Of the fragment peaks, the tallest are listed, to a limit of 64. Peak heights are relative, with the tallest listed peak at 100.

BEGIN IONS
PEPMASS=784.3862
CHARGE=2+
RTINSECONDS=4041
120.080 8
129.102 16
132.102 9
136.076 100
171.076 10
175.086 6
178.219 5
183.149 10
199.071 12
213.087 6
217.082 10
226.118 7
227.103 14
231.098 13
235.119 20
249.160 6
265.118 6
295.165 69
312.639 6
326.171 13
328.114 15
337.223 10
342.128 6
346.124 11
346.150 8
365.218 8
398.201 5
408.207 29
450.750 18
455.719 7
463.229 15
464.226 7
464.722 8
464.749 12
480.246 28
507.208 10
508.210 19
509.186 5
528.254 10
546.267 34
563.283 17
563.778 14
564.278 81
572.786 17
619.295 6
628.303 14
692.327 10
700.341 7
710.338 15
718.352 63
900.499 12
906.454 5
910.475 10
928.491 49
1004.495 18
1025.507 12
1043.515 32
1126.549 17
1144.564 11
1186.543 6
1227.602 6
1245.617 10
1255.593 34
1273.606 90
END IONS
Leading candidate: HPEVTPGPIDTEYL (firm, 99%)
Elemental formula: C71H106N16O24
Error: +0.8 ppm
Explained intensity: 79%
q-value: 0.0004
Peak assignments: 132.102 y1, 295.165 y2, 1004.495 y9, 235.119 b2, 463.229 b4, 564.278 b5, 718.352 b7, 408.207 b8^2, 928.491 b9, 464.749 b9^2, 1043.515 b10, 1144.564 b11, 572.786 b11^2, 1273.606 b12, 346.150 b3-18, 546.267 b5-18, 700.341 b7-18, 910.475 b9-18, 1025.507 b10-18, 1126.549 b11-18, 563.778 b11-18^2, 1255.593 b12-18, 628.303 b12-18^2, 900.499 a9, 1245.617 a12, 199.071 int(DT-18), 213.087 int(TE-18), 217.082 int(DT), 227.103 int(PE), 231.098 int(TE), 326.171 int(PEV), 328.114 int(DTE-18), 346.124 int(DTE), 365.218 int(PGPI), 480.246 int(PGPID), 509.186 int(DTEY), 136.076 Imm-Y

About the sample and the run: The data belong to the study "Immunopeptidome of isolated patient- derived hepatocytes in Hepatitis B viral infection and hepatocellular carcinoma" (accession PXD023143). Sampled organism(s): Homo sapiens. Experimental condition: extract: HLA-I bound peptides (immunoprecipitation). There was no protease digestion in this experiment. Mass spectrometer: Orbitrap Fusion Lumos. Fragmentation method: HCD.